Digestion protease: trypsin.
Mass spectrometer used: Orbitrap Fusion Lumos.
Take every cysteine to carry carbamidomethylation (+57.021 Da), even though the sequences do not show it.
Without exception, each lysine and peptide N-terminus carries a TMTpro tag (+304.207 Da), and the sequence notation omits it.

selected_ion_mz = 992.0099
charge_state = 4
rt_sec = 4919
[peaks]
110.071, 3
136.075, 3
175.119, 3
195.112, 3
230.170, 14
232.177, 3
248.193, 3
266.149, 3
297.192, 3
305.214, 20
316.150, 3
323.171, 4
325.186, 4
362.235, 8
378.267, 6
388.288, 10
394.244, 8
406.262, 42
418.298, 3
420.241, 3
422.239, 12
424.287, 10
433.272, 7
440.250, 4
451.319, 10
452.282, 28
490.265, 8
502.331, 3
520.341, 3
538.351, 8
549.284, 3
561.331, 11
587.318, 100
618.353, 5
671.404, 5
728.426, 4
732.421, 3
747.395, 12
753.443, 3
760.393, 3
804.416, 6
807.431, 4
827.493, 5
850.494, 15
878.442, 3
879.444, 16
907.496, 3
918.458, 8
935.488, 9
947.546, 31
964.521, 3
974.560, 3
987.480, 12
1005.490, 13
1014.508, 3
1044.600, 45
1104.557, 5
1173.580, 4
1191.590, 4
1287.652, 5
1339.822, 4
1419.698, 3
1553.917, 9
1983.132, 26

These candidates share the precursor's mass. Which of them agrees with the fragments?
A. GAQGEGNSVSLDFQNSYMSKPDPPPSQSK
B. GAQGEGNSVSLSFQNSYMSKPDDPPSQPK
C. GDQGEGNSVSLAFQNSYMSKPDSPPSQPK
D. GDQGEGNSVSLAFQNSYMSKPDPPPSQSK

Option A: GAQGEGNSVSLDFQNSYMSKPDPPPSQSK. Ion matches (b and y): 17 for A, 12 for B, 4 for C and 8 for D.

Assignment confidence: very high, 99%
Explained peaks: 136.075 [imm Y] | 305.214 [cleaved tag] | 316.150 [internal SLD] | 362.235 [b1] | 433.272 [b2] | 451.319 [y1] | 520.341 [y2-H2O] | 538.351 [y2] | 561.331 [b3] | 618.353 [b4] | 732.421 [internal SKPD] | 747.395 [b5] | 753.443 [y4] | 804.416 [b6] | 850.494 [y5] | 918.458 [b7] | 947.546 [y6] | 987.480 [b8-H2O] | 1005.490 [b8] | 1044.600 [y7] | 1104.557 [b9] | 1173.580 [b10-H2O] | 1191.590 [b10] | 1287.652 [b11-NH3] | 1419.698 [b12]